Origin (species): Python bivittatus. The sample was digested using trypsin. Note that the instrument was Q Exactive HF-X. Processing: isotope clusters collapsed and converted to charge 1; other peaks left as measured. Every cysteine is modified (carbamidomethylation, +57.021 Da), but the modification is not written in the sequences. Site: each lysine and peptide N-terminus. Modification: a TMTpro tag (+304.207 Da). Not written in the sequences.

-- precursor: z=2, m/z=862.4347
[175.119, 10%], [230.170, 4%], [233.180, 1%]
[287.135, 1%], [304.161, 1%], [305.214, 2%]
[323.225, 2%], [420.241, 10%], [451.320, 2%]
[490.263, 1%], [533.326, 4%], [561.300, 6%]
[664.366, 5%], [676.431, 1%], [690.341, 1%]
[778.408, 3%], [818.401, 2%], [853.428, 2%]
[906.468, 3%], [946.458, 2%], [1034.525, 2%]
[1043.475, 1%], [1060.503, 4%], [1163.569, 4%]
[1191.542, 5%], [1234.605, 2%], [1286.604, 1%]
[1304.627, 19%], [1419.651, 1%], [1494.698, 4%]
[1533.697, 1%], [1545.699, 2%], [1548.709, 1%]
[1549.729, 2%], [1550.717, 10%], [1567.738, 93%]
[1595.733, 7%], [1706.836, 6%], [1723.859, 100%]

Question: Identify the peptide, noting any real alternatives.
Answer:
#1 DLMNQQEASVER (99%)

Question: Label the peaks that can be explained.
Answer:
mz,ion
1723.859,precursor+
1304.627,y(11)+
420.241,b(1)+
175.119,y(1)+
561.300,y(5)+
664.366,b(3)+
1191.542,y(10)+
1060.503,y(9)+
1163.569,b(7)+
533.326,b(2)+
906.468,b(5)+
778.408,b(4)+
853.428,precursor-H2O++
305.214,whole tag
946.458,y(8)+
1034.525,b(6)+
1234.605,b(8)+
818.401,y(7)+
287.135,y(2)-NH3+
690.341,y(6)+
1286.604,y(11)-H2O+
1043.475,y(9)-NH3+
304.161,y(2)+
490.263,y(4)+

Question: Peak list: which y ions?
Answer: y1, y2, y4, y5, y6, y7, y8, y9, y10 and y11.

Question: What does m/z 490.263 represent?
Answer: The signal at m/z 490.263 is annotated y(4)+: the last 4 residues (SVER), charge 1+.